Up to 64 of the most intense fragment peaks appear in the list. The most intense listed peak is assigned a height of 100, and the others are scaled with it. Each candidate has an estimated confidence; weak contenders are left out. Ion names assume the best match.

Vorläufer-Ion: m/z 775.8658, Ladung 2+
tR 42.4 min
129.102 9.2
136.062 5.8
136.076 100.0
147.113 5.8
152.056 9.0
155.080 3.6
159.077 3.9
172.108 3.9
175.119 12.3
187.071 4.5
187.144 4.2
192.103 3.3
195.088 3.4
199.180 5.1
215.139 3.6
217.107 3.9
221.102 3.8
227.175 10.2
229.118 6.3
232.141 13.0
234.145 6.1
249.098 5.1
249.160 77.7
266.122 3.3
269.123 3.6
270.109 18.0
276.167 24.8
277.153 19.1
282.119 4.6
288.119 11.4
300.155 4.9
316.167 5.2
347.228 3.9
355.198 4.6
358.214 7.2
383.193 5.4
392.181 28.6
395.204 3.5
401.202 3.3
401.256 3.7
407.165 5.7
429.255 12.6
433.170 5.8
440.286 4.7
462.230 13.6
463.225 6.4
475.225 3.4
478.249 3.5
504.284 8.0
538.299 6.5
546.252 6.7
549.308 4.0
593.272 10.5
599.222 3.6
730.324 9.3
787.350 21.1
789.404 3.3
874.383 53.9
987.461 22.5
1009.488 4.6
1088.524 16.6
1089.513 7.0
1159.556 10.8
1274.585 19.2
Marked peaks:
ion	m/z
y1	175.119
y2	276.167
y4	462.230
y5	593.272
y6	730.324
y7	787.350
y8	874.383
y9	987.461
y10	1088.524
y11	1159.556
y12	1274.585
b2	277.153
b3	392.181
b4	463.225
b10	1089.513
b5-H2O	546.252
a2	249.160
internal DA-CO	159.077
internal DA	187.071
internal TI-CO	187.144
internal GH	195.088
internal TI	215.139
internal ID	229.118
internal DAT-H2O	270.109
internal SGH	282.119
internal DAT	288.119
internal IDA	300.155
internal ISGH	395.204
internal IDAT	401.202
immonium Y	136.076
Proposed sequence: YIDATISGHMGETR
Probability: 0.99
Molecular formula: C65H103N19O23S | Monoisotopic mass: 1549.7195 Da | Bond coverage: 11 of 13 | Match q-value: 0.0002 | From protein: Dipeptidase E (pepE, B4EWD8) | Position in protein: 159-172 | Organism: Proteus mirabilis | Order not shown by the fragments: Y1-I2, G11-E12

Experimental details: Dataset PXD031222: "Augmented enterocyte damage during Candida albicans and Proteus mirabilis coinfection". Species in the dataset: Candida albicans and Proteus mirabilis HI4320. The sample: strain: HI4320; medium: KBM cell culture medium; treatment: none (unconditioned medium); time: 5 h. Digested with trypsin. What were the spectra measured on? Q Exactive HF.